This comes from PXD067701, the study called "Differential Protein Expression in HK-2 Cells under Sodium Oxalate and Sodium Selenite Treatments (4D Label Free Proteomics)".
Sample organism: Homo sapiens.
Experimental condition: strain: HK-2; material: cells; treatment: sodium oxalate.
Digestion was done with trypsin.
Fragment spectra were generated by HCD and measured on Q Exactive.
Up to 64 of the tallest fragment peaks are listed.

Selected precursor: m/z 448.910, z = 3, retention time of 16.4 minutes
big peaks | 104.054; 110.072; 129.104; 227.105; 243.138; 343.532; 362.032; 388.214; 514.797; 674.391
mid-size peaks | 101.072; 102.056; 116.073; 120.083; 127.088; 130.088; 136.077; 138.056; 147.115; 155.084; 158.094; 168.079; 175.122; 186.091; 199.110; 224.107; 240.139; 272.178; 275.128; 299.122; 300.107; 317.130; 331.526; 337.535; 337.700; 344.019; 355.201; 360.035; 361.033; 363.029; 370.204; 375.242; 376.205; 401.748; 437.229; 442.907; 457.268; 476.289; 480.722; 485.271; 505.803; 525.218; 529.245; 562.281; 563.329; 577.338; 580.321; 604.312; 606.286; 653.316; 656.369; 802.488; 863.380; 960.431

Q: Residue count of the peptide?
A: Residue count: 12.

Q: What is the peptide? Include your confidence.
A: {"QGMPEKPTTTVR": "99%"}

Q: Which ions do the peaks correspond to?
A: 101.07 -> a1, 102.06 -> immonium E, 104.05 -> immonium M, 158.09 -> a2, 168.08 -> b2-H2O, 175.12 -> y1, 186.09 -> b2, 299.12 -> b3-H2O, 300.11 -> b3-NH3, 317.13 -> b3, 337.70 -> y6++, 343.53 -> y9+++, 355.20 -> int PEK, 375.24 -> y3, 401.75 -> y7++, 442.91 -> p-H2O+++, 457.27 -> y8-H2O++, 476.29 -> y4, 514.80 -> y9++, 525.22 -> b5-H2O, 577.34 -> y5, 580.32 -> y10++, 653.32 -> b6-H2O, 674.39 -> y6, 802.49 -> y7